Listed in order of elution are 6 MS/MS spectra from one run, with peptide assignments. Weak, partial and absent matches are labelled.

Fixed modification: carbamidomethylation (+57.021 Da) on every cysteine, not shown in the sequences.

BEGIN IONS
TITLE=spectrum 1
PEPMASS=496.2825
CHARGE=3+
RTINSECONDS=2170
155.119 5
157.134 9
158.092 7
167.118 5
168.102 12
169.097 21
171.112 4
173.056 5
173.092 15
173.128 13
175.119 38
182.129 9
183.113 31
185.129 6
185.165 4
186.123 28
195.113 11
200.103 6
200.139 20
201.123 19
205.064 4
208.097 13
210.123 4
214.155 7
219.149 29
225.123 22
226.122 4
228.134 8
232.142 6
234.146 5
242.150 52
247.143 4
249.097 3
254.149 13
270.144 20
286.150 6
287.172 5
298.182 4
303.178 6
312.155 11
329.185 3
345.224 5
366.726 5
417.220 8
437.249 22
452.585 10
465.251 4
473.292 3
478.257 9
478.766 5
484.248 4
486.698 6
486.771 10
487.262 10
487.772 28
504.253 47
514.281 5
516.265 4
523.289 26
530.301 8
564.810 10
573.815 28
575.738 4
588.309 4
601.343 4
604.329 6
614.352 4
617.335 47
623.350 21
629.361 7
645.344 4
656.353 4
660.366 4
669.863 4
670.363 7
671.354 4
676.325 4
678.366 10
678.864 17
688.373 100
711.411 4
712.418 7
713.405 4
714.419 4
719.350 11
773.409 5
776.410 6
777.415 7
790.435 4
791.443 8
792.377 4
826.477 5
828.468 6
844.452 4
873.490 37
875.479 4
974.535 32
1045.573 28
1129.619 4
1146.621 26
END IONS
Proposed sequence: no reliable match

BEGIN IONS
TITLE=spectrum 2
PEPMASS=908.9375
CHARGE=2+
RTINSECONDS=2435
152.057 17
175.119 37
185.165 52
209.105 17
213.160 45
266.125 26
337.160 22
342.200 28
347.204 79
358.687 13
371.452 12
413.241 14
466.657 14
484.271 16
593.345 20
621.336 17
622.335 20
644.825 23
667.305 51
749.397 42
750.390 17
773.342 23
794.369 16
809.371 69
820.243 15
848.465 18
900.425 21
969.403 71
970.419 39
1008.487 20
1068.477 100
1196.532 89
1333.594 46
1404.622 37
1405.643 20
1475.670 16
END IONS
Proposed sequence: DLLAASHENGEISFEGK
Confidence: 50%
Lower-ranked matches: DLLAAHSENGEISFEGK, probability 10%; LVEAAHQVCPYSNATR as its M+1 isotope, probability 10%; none of these, probability 30%
Identified fragments, taking the likeliest candidate:
  342.20 b3
  413.24 b4
  484.27 b5
  667.31 y12++
  900.43 p-NH3++
  1008.49 b10
  1333.59 y12
  1404.62 y13
  1475.67 y14

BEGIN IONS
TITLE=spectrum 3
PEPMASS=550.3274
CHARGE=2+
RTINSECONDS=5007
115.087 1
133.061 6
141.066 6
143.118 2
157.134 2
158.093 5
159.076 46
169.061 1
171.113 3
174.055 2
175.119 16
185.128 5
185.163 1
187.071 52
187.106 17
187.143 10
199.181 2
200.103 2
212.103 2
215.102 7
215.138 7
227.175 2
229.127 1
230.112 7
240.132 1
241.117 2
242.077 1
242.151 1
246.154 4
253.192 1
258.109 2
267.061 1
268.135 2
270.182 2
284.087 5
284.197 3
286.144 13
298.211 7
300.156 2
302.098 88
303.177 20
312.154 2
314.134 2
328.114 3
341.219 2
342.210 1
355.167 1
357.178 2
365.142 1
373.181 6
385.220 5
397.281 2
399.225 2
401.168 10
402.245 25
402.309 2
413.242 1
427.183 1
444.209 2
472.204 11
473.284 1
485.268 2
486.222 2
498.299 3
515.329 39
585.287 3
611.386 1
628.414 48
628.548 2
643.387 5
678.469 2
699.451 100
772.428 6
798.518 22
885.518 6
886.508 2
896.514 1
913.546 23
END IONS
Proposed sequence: TLLEGLVAQR
Confidence: 60%
Lower-ranked matches: TLLEGLAVQR, probability 10%; none of these, probability 30%
The peaks leave doubt about the order of one residue pair.
Identified fragments, taking the likeliest candidate:
  158.09 y1-NH3
  175.12 y1
  187.14 a2
  215.14 b2
  303.18 y2
  473.28 y4
  643.39 y6
  772.43 y7
  885.52 y8

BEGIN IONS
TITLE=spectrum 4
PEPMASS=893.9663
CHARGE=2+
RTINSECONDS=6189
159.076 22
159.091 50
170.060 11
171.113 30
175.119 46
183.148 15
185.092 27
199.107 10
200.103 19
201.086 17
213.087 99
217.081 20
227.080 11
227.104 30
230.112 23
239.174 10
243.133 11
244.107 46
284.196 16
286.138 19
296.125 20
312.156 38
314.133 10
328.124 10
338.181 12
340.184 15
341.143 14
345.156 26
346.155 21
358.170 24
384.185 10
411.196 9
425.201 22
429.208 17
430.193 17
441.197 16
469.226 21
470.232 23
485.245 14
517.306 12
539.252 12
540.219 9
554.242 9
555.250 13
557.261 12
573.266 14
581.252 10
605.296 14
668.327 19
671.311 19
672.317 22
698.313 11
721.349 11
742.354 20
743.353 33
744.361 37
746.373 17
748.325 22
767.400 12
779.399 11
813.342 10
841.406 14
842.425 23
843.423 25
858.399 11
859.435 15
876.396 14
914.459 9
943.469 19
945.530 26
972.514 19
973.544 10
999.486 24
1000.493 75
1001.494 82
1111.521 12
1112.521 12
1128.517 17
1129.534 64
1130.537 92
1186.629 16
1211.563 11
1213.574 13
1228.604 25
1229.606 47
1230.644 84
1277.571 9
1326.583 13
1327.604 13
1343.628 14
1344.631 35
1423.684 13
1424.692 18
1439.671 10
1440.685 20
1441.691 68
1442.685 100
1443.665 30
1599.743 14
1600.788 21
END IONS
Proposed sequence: TGAQAQPSTPDAFAAILK
Confidence: 55%
Lower-ranked matches: none of these, probability 45%
Identified fragments:
  159.08 b2
  230.11 b3
  341.14 b4-NH3
  358.17 b4
  411.20 b5-H2O
  429.21 b5
  539.25 b6-H2O
  557.26 b6
  945.53 y9
  1326.58 b14-NH3
  1343.63 b14
Another precursor seems to contribute: WGTPDVEGTVAGEFYR (2+), giving y1 175.12, b2 244.11, y2 338.18, b3 345.16, y3 485.25, y5 671.31, y9 999.49, y13 1439.67

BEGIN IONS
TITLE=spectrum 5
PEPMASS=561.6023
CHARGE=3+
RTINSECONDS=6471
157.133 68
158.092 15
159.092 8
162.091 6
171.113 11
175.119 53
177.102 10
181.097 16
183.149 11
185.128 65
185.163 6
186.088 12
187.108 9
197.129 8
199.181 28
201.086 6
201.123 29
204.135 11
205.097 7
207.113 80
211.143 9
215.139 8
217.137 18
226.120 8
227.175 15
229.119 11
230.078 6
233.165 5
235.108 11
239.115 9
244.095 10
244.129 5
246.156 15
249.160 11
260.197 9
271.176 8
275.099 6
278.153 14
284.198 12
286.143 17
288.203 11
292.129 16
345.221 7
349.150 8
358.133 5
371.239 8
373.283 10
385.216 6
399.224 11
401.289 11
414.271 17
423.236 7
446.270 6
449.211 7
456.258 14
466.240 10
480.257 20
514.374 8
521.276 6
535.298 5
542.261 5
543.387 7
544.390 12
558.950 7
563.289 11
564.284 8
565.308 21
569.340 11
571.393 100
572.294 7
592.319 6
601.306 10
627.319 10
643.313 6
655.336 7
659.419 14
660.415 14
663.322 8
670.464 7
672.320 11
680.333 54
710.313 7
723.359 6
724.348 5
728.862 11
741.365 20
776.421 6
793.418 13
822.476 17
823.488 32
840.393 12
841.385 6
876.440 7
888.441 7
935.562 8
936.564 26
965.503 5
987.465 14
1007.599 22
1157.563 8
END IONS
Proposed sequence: SFYQGLFGFDKDMK
Confidence: 75%
Lower-ranked matches: none of these, probability 25%
Identified fragments:
  207.11 a2
  235.11 b2
  278.15 y2
  521.28 y4
  542.26 y9-NH3++
  643.31 y11++
  840.39 y7
  987.47 y8
  1157.56 y10
Another precursor seems to contribute: HTAIGFNFIDVYQR (3+), giving y1 175.12, b2 239.12, b4 423.24, y3 466.24, b5 480.26, y4 565.31, y5 680.33, b7 741.37, y6 793.42, b8 888.44

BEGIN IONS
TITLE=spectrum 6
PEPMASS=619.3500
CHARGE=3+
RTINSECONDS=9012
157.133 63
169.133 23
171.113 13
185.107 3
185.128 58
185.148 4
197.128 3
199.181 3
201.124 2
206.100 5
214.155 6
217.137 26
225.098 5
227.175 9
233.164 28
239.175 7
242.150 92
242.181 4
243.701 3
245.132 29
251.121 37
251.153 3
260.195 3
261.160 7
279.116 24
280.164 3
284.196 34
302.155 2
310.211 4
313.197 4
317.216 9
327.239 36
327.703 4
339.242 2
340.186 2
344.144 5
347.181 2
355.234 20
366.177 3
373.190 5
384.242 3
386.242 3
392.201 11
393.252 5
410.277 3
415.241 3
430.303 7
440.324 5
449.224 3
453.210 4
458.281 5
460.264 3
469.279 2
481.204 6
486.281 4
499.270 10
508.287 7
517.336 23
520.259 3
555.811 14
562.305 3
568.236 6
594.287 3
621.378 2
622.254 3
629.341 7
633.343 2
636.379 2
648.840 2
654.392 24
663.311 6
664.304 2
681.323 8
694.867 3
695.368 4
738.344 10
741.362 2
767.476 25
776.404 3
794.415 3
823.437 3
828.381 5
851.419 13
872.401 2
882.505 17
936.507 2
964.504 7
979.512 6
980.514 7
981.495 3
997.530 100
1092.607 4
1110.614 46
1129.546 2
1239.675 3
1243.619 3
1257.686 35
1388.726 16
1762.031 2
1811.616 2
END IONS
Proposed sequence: not identified

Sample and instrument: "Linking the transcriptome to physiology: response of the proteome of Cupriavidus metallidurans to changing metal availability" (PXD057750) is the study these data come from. The sample was prepared from Cupriavidus metallidurans CH34. Conditions of this sample: medium: Tris-buffered mineral salt medium with sodium gluconate. Protein digestion was performed with trypsin. MS instrument: Orbitrap Exploris 480 | fragmentation: HCD.